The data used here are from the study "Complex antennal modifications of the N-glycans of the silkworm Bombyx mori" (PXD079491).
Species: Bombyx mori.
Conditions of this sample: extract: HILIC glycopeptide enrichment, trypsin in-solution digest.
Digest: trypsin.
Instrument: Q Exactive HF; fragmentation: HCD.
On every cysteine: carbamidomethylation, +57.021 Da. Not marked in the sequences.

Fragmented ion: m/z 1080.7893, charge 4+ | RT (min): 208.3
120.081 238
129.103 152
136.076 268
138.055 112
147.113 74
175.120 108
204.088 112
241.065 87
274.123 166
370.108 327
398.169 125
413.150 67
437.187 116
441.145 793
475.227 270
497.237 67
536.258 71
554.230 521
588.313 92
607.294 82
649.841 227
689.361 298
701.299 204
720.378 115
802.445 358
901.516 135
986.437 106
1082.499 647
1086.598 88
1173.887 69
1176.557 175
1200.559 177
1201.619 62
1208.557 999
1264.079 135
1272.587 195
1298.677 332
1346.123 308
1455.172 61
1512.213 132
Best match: LCYVALDFEQEMATAAASTSLEKSYELPDGQVITIGNER
ID confidence: 90%
PTMs: only the fixed ones; Calculated monoisotopic mass: 4319.0614 Da; Backbone bonds with an ion: 15 of 38; Protein: Actin, muscle-type A1 (P07836); Location: 217-255; Protein's organism: Bombyx mori; Stretches of unproven order: L1-C2, D7-E26, G30-Q31, G36-E38
Fragment ions: 120.081 [F immonium] | 136.076 [Y immonium] | 175.120 [y1] | 274.123 [b2] | 398.169 [PDGQ internal] | 437.187 [b3] | 475.227 [y4] | 497.237 [PDGQV internal] | 536.258 [b4] | 588.313 [y5] | 607.294 [b5] | 649.841 [y12++] | 689.361 [y6] | 720.378 [b6] | 802.445 [y7] | 901.516 [y8] | 1086.598 [y10] | 1201.619 [y11] | 1298.677 [y12] | 1455.172 [b26++]